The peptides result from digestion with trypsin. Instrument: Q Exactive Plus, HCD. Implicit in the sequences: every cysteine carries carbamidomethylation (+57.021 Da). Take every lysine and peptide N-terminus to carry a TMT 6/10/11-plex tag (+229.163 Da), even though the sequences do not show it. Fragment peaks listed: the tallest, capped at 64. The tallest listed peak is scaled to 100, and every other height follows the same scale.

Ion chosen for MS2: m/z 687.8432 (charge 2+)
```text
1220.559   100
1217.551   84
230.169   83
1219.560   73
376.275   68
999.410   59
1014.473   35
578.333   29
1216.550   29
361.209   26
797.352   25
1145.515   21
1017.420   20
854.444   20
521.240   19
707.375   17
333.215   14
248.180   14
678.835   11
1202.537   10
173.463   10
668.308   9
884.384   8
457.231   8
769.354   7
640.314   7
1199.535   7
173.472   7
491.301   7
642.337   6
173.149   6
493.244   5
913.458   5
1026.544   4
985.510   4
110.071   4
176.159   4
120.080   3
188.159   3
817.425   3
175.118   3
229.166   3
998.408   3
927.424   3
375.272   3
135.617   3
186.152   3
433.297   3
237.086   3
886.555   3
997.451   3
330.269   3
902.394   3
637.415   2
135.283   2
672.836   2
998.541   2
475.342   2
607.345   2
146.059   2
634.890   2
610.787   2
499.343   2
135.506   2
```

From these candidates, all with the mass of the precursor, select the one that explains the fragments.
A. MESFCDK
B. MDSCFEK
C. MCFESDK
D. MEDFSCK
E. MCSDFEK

Answer: C
Matched fragment ions of the b and y series: 6 for A, 4 for B, 12 for C, 4 for D and 6 for E.

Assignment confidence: 0.99
Annotation: 120.080 -> immonium F, 230.169 -> tag ion, 333.215 -> a1+, 361.209 -> b1+, 376.275 -> y1+, 491.301 -> y2+, 493.244 -> a2+, 521.240 -> b2+, 578.333 -> y3+, 640.314 -> a3+, 668.308 -> b3+, 678.835 -> prec-H2O++, 707.375 -> y4+, 769.354 -> a4+, 797.352 -> b4+, 854.444 -> y5+, 884.384 -> b5+, 997.451 -> y6-NH3+, 999.410 -> b6+, 1014.473 -> y6+